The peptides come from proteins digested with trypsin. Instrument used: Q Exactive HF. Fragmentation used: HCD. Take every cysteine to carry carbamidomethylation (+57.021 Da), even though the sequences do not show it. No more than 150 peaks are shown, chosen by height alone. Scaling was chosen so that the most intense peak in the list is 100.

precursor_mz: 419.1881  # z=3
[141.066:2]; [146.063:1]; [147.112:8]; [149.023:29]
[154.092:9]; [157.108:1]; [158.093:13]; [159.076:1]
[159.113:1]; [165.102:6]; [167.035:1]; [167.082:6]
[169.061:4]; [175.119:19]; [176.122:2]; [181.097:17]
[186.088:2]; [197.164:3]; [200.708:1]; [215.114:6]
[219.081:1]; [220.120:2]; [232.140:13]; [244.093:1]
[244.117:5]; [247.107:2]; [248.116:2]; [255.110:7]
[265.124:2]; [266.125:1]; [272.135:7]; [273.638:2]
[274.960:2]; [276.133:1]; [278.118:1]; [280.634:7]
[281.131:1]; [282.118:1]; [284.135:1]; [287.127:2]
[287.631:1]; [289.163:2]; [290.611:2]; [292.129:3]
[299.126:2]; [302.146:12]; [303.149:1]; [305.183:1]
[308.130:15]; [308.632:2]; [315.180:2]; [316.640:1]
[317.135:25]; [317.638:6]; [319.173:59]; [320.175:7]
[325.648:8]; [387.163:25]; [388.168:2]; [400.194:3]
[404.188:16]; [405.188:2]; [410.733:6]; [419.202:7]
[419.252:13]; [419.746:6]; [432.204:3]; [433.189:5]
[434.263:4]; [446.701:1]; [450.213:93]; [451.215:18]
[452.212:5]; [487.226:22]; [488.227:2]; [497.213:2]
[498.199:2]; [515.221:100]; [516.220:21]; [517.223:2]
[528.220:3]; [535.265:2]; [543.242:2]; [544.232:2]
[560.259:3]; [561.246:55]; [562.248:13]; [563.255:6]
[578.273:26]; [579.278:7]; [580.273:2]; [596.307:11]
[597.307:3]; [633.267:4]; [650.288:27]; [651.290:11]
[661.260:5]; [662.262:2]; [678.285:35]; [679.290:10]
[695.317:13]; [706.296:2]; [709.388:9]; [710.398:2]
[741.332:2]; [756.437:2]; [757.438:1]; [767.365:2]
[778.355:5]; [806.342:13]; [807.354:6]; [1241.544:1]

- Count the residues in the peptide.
  It has 10 residues.

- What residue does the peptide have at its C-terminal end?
  Arginine, written R.

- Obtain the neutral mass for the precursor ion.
  1254.542 Da, the result of (m/z minus 1.00728) times 3.

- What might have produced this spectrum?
  DRDQYQMSGR, 99%

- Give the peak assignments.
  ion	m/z
y1+ +R	175.12
y2+ +G	232.14
y3+ +S	319.17
y4+ +M	450.21
y5+ +Q	578.27
y6+ +Y	741.33
b2+ +DR	272.14
b3+ +D	387.16
b4+ +Q	515.22
b5+ +Y	678.29
b6+ +Q	806.34
y1-H2O+	157.11
y1-NH3+	158.09
y2-NH3+	215.11
y3-NH3+	302.15
y4-H2O+	432.20
y4-NH3+	433.19
y5-H2O+	560.26
y5-NH3+	561.25
y5-H2O++	280.63
b2-NH3+	255.11
b4-H2O+	497.21
b4-NH3+	498.20
b5-NH3+	661.26
a4+	487.23
a5+	650.29
internal MS	219.08
internal DQ	244.09
internal QY	292.13
internal RDQ	400.19
internal RDQY	563.26
y1+ 13C	176.12
y3-NH3+ 13C	303.15
y3+ 13C	320.18
b3+ 13C	388.17
y4+ 13C	451.22
a4+ 13C	488.23
b4+ 13C	516.22
b4+ 13C2	517.22
y5-NH3+ 13C	562.25
y5+ 13C	579.28
a5+ 13C	651.29
b5-NH3+ 13C	662.26
b5+ 13C	679.29

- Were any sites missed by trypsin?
  1: after R2.

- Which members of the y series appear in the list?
  y1, y2, y3, y4, y5 and y6.

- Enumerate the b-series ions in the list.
  b2, b3, b4, b5 and b6.

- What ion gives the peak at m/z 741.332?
  You are looking at y6+ at m/z 741.332, which corresponds to the last 6 residues (YQMSGR), charge 1+.